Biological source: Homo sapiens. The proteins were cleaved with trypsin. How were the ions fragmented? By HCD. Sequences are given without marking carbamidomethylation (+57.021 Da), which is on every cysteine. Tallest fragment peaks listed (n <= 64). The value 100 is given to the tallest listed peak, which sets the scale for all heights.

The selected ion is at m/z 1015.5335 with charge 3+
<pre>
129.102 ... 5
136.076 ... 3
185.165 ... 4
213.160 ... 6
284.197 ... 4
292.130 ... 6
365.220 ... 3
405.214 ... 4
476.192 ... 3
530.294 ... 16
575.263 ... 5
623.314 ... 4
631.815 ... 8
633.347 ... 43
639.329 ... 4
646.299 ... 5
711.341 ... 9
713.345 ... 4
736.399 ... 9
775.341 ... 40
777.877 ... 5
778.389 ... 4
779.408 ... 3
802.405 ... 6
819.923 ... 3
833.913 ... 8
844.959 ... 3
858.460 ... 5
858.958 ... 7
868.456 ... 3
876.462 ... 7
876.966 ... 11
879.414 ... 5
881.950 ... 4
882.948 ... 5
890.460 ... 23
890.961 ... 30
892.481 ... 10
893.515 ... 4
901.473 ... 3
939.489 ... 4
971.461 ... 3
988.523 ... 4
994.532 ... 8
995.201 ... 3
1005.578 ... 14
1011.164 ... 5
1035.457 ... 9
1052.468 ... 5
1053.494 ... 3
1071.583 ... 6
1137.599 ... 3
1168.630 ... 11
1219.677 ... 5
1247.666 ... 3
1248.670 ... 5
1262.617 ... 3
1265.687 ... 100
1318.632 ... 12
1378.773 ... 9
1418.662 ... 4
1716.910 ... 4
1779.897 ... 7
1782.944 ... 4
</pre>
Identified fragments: 129.10 is y1-H2O, 136.08 is imm(Y), 185.17 is internal-IV-CO, 213.16 is internal-IV, 292.13 is internal-YQ, 365.22 is internal-LPPG, 405.21 is internal-YQL, 476.19 is b4, 530.29 is y5, 575.26 is b5, 631.82 is b11^2, 633.35 is y13^2, 646.30 is b6, 711.34 is b7-CH4SO, 713.35 is b12^2, 775.34 is b7, 779.41 is internal-PYKVYQ, 802.41 is y8, 833.91 is b14^2, 881.95 is b15-NH3^2, 890.46 is b15^2, 890.96 is b15^2 13C, 901.47 is y9, 971.46 is b9-CH4SO, 1005.58 is y19^2, 1035.46 is b9, 1071.58 is y11, 1168.63 is y12, 1247.67 is y13-H2O, 1248.67 is y13-NH3, 1262.62 is b11, 1265.69 is y13, 1378.77 is y14, 1779.90 is b15
Sequence: GRM[Oxidation]DVAEPYKVYQLLPPGIVSGQPGTQK (0.99)
Modified residues: oxidation on M3
Calculated monoisotopic mass: 3043.5801 Da
Error: -0.5 ppm
Intensity explained: 73%
Bond coverage: 14 of 27
Species: Homo sapiens
Neutral mass: 3043.579 Da
Residues the ladder does not order: G1-D4, P8-Y9, K10-V11, Q13-L14, G18-I19, S21-Q23, P24-K28